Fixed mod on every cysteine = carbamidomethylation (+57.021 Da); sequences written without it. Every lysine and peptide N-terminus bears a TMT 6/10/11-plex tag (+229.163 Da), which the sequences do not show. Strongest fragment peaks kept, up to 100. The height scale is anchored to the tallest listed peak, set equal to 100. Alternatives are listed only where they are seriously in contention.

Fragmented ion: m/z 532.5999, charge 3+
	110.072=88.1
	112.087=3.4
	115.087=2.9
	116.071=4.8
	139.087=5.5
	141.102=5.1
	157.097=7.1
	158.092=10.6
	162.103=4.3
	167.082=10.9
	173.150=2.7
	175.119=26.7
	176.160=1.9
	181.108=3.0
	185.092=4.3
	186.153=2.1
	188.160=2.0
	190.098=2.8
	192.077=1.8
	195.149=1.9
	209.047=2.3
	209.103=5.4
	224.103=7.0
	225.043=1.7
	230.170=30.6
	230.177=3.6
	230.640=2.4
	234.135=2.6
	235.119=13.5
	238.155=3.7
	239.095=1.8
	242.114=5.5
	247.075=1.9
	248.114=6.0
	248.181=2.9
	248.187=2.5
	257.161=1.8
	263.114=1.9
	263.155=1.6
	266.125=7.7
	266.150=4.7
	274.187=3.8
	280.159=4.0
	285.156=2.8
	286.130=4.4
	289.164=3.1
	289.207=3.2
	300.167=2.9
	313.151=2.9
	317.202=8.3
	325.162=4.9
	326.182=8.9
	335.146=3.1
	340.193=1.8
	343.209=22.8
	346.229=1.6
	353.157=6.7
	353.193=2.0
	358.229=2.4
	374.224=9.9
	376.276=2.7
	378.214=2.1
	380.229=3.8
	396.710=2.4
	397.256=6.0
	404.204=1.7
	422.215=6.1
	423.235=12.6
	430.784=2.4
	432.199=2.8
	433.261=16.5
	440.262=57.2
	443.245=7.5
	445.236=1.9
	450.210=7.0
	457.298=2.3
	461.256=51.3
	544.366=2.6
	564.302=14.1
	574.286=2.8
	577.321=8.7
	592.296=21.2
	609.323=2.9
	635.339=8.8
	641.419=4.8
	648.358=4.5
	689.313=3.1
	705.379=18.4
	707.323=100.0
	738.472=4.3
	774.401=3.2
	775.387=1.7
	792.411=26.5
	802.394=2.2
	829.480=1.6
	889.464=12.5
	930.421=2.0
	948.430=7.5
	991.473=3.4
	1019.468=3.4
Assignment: SGSMDPSGAHPS(-h2o)VR
Confidence: high, 90%
Chemical formula: C63[13C]4H107N20[15N]O22S; Precursor mass error: +3.4 ppm; Explained intensity: 83%; Cleavages seen: 13 of 13; Organism: Homo sapiens; Order not shown by the fragments: none
Assigned peaks: 110.072 = imm(H), 112.087 = imm(R-NH3), 139.087 = int(PS(-h2o)-CO), 157.097 = int(PS-CO), 158.092 = y1-NH3+, 167.082 = int(PS(-h2o)), 175.119 = y1+, 181.108 = int(AH-CO), 185.092 = int(PS), 209.103 = int(AH), 224.103 = int(PSG-H2O), 230.170 = intact tag, 235.119 = int(HP), 242.114 = int(PSG), 247.075 = int(MD), 257.161 = y2-NH3+, 266.125 = int(GAH), 266.150 = int(PS(-h2o)V), 274.187 = y2+, 280.159 = y5-H2O++, 289.164 = y5++, 289.207 = a1+, 313.151 = int(PSGA), 317.202 = b1+, 326.182 = y3-NH3+, 343.209 = y3+, 346.229 = a2+, 353.157 = int(SGAH), 353.193 = y7++, 374.224 = b2+, 396.710 = y8++, 423.235 = y4-NH3+, 433.261 = a3+, 440.262 = y4+, 443.245 = b3-H2O+, 445.236 = y9++, 450.210 = int(PSGAH), 461.256 = b3+, 564.302 = a4+, 574.286 = b4-H2O+, 577.321 = y5+, 592.296 = b4+, 648.358 = y6+, 689.313 = b5-H2O+, 705.379 = y7+, 707.323 = b5+, 774.401 = y8-H2O+, 775.387 = y8-NH3+, 792.411 = y8+, 889.464 = y9+, 930.421 = b8-H2O+, 948.430 = b8+, 991.473 = a9+, 1019.468 = b9+

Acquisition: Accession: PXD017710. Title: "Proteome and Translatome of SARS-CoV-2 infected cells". Biological source: Homo sapiens. The sample: run type: fraction series; material: cells; fraction: 8. The peptides result from digestion with trypsin. Run on Q Exactive HF, fragmented with HCD.